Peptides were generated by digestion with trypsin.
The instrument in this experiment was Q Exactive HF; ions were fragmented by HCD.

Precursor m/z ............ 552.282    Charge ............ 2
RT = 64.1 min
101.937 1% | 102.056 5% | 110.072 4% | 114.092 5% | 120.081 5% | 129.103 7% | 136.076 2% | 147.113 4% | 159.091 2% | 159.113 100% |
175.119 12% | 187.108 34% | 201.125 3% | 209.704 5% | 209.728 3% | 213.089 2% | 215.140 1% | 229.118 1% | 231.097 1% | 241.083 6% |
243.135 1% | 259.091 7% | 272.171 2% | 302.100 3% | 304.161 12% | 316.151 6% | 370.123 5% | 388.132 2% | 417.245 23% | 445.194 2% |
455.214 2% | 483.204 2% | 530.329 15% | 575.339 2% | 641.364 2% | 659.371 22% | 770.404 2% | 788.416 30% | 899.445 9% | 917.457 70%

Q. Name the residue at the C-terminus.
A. R, that is, arginine.

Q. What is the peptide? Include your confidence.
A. SVEEEILER
Posterior probability: 99%

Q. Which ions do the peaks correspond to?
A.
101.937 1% ? | 102.056 5% imm(E) | 110.072 4% ? | 114.092 5% ? | 120.081 5% ? | 129.103 7% ? | 136.076 2% ? | 147.113 4% ? | 159.091 2% ? | 159.113 100% a2 |
175.119 12% y1 | 187.108 34% b2 | 201.125 3% internal-VE-28 | 209.704 5% ? | 209.728 3% ? | 213.089 2% ? | 215.140 1% internal-EI-28 | 229.118 1% internal-VE | 231.097 1% internal-EE-28 | 241.083 6% internal-EE-18 |
243.135 1% internal-EI | 259.091 7% internal-EE | 272.171 2% ? | 302.100 3% ? | 304.161 12% y2 | 316.151 6% b3 | 370.123 5% internal-EEE-18 | 388.132 2% internal-EEE | 417.245 23% y3 | 445.194 2% b4 |
455.214 2% ? | 483.204 2% ? | 530.329 15% y4 | 575.339 2% ? | 641.364 2% y5-18 | 659.371 22% y5 | 770.404 2% y6-18 | 788.416 30% y6 | 899.445 9% y7-18 | 917.457 70% y7

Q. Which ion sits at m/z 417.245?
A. What appears at m/z 417.245 is y3, namely the last 3 residues (LER), charge 1+.

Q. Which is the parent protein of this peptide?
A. Protein CHROMATIN REMODELING 5 (CHR5, F4IV99), residues 1068 to 1076 (shared; other genes: 4).

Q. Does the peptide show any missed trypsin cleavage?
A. None present.

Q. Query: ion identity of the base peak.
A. The peak at m/z 159.113 is the ion a2, which here means the first 2 residues (SV), charge 1+, minus CO.